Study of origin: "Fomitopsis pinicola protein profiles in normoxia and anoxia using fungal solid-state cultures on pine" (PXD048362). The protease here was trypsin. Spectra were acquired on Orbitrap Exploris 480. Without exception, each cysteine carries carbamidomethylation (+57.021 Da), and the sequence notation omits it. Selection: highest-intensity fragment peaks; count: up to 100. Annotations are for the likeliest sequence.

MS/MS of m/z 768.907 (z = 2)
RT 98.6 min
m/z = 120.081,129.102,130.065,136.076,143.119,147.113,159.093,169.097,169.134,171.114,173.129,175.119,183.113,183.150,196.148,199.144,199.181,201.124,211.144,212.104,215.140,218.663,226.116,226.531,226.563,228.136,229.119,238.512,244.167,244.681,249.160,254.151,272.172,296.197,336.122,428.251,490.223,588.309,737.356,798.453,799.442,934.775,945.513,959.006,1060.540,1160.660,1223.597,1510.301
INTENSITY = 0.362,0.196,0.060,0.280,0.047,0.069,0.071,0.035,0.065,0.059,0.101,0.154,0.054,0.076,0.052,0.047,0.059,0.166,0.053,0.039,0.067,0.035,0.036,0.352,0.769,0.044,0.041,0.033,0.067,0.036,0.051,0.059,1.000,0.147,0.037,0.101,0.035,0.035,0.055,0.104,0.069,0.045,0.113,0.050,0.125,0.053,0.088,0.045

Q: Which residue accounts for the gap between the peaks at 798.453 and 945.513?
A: The step is 147.060; phenylalanine (F) has residue mass 147.068 and matches it.

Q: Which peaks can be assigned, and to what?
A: 175.12 y1, 272.17 y2, 798.45 y7, 945.51 y8, 1060.54 y9, 1223.60 y10, 201.12 b2, 183.11 b2-H2O, 296.20 b3-H2O, 173.13 a2, 229.12 internal-LD, 120.08 immonium F, 136.08 immonium Y

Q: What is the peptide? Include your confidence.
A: LSLYDFGQLLDPR
Confidence: very strong